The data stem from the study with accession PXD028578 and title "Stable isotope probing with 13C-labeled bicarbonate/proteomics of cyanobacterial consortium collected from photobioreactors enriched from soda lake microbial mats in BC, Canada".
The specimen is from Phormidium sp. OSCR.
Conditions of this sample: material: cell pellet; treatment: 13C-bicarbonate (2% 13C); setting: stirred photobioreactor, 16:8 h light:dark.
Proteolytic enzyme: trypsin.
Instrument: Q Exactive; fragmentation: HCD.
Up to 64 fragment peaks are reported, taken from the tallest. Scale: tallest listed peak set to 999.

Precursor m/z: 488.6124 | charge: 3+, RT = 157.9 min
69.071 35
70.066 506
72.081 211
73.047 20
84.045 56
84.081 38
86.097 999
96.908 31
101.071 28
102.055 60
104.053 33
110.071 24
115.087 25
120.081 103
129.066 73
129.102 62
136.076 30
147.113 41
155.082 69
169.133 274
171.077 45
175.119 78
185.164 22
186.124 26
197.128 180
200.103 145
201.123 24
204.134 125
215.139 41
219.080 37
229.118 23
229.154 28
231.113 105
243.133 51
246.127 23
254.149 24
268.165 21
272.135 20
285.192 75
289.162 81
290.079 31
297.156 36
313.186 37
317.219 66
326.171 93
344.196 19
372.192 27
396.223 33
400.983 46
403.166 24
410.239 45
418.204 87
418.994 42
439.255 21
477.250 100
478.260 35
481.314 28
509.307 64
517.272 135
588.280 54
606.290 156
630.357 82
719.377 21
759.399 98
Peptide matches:
- AGALPVPVEIVENR: 99%
Modified residues: none
Chemical formula: C65H110N18O20
Error: +0.7 ppm
Explained intensity: 69%
Cleavages seen: 11 of 13
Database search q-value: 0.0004
Measured neutral mass: 1462.815 Da
Order not shown by the fragments: A1-G2, P7-V8
Peak annotations:
86.097,L/I immonium
70.066,P immonium
169.133,int. PV-CO
72.081,V immonium
197.128,int. PV
200.103,b3
517.272,y4
759.399,y6
326.171,int. PVE
418.204,y3
630.357,y5
289.162,y2
175.119,y1
285.192,a4
129.066,b2
509.307,b6
102.055,E immonium
84.045,E-H2O immonium
243.133,int. EI
410.239,b5
215.139,int. EI-CO
313.186,b4
478.260,y8 2+
481.314,a6
101.071,a2
201.123,int. VE-CO
229.118,int. VE
439.255,int. PVEI
272.135,y2-NH3